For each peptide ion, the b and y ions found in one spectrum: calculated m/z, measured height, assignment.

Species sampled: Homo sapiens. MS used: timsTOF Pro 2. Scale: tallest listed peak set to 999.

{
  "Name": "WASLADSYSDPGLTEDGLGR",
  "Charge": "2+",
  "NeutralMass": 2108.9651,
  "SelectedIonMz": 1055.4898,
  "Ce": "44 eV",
  "mzs": [402.25,517.27,644.30,747.36,894.40,1014.52,1096.46,1129.55,1216.58,1363.62,1464.66,1466.68],
  "intensities": [869,801,489,677,578,999,583,473,281,375,458,510],
  "ion": ["y4","y5","b6","y7","b8","y10","b10","y11","y12","b13","b14","y14"]
}

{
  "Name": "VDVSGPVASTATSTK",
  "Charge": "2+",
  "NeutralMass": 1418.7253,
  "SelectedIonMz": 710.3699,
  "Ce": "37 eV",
  "mzs": [314.17,335.19,401.20,436.24,458.22,555.28,608.33,695.36,725.38,766.39,865.46,962.52,1019.54,1106.57,1205.64],
  "intensities": [846,999,717,613,668,711,925,944,588,588,582,441,791,895,484],
  "ion": ["b3","y3","b4","y4","b5","b6","y6","y7","b8","y8","y9","y10","y11","y12","y13"]
}

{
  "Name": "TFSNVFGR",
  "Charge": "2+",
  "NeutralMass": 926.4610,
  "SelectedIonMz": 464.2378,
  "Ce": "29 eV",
  "mzs": [232.14,336.16,379.21,450.20,478.28,549.27,592.32,679.35,826.42],
  "intensities": [619,443,974,165,383,326,851,999,281],
  "ion": ["y2","b3","y3","b4","y4","b5","y5","y6","y7"]
}

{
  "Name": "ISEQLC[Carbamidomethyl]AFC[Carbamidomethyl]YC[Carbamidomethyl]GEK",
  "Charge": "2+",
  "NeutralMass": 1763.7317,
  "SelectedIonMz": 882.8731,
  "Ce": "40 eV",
  "mzs": [276.16,330.17,333.18,458.22,493.21,571.31,656.27,731.34,802.38,816.30,949.44,963.37,1034.41,1194.44,1307.52],
  "intensities": [412,283,537,999,567,513,435,621,402,317,250,540,415,408,196],
  "ion": ["y2","b3","y3","b4","y4","b5","y5","b6","b7","y6","b8","y7","y8","y9","y10"]
}

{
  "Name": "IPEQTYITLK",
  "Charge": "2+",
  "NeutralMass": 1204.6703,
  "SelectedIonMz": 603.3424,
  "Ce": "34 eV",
  "mzs": [260.20,340.19,361.24,468.25,474.33,569.29,637.39,732.36,738.44,845.44,866.50,946.49,995.54,1092.59],
  "intensities": [837,387,47,632,296,656,533,549,430,359,999,304,884,458],
  "ion": ["y2","b3","y3","b4","y4","b5","y5","b6","y6","b7","y7","b8","y8","y9"]
}

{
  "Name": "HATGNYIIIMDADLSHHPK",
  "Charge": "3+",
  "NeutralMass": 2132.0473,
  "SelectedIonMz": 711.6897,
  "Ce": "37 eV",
  "mzs": [244.17,310.15,359.70,379.19,381.22,452.74,481.22,510.25,605.32,644.28,708.33,718.40,757.36,833.43,870.45,904.46,945.45,962.98,983.53,1019.49,1150.53,1229.60,1263.61,1376.70],
  "intensities": [292,29,310,429,175,265,290,251,154,999,88,132,452,95,257,21,364,140,386,154,177,191,236,125],
  "ion": ["y2","b3","y6²⁺","b7²⁺","y3","y8²⁺","b5","y9²⁺","y5","b6","b13²⁺","y6","b7","y7","b8","y8","b17²⁺","y17²⁺","b9","y9","y10","b11","y11","y12"]
}

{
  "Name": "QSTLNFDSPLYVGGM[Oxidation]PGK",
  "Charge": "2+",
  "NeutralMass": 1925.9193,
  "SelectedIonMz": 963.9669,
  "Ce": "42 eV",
  "mzs": [562.27,661.33,691.34,824.40,1034.53,1236.59,1365.67,1610.79,1626.75],
  "intensities": [422,999,783,316,788,477,472,653,412],
  "ion": ["y6","y7","b6","y8","y10","y12","b12","y15","b15"]
}

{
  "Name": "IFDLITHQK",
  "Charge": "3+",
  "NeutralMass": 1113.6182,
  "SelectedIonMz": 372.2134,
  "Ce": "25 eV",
  "mzs": [261.16,275.17,376.19,412.23,501.27,513.28,626.36,739.45,854.47],
  "intensities": [999,798,858,668,771,820,662,364,581],
  "ion": ["b2","y2","b3","y3","y8²⁺","y4","y5","y6","y7"]
}

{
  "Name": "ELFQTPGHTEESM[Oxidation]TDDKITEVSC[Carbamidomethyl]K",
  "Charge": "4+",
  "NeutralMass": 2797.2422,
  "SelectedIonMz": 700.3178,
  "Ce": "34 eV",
  "mzs": [362.17,394.18,493.24,635.29,678.81,723.33,836.42,1141.00],
  "intensities": [610,724,716,999,621,484,362,582],
  "ion": ["y6²⁺","y3","y4","b11²⁺","b12²⁺","y6","y7","y20²⁺"]
}

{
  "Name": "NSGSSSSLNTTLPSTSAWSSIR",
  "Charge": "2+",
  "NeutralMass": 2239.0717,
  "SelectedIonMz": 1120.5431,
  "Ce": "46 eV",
  "mzs": [375.24,462.27,648.35,720.32,806.42,834.36,935.41,1091.55,1149.54,1305.68],
  "intensities": [570,763,999,450,492,319,146,669,214,466],
  "ion": ["y3","y4","y5","b8","y7","b9","b10","y10","b12","y12"]
}

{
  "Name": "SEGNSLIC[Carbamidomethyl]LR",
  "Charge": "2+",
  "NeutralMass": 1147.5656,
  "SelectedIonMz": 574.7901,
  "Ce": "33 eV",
  "mzs": [288.20,388.15,448.23,475.18,561.32,588.26,674.40,761.43,875.48,932.50],
  "intensities": [521,573,999,386,782,312,668,771,452,970],
  "ion": ["y2","b4","y3","b5","y4","b6","y5","y6","y7","y8"]
}

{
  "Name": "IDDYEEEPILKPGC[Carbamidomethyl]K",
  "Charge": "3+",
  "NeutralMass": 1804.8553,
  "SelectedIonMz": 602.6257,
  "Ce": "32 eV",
  "mzs": [344.15,364.16,408.24,456.77,461.22,521.29,585.81,589.31,650.33,702.40,731.87,765.29,789.38,815.48,846.89,912.53,991.39,1041.58,1104.47,1170.62,1299.66,1462.72],
  "intensities": [220,706,600,544,421,494,430,999,407,338,416,363,98,393,296,399,357,234,388,167,209,340],
  "ion": ["b3","y3","y7²⁺","y8²⁺","y4","y9²⁺","y10²⁺","y5","y11²⁺","y6","y12²⁺","b6","y13²⁺","y7","y14²⁺","y8","b8","y9","b9","y10","y11","y12"]
}

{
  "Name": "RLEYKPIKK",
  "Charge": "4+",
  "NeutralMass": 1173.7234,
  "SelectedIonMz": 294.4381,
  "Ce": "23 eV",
  "mzs": [270.19,388.29,394.23,399.24,485.34,562.30,613.44,690.39,776.50],
  "intensities": [578,567,472,999,994,271,723,442,512],
  "ion": ["b2","y3","b6²⁺","b3","y4","b4","y5","b5","y6"]
}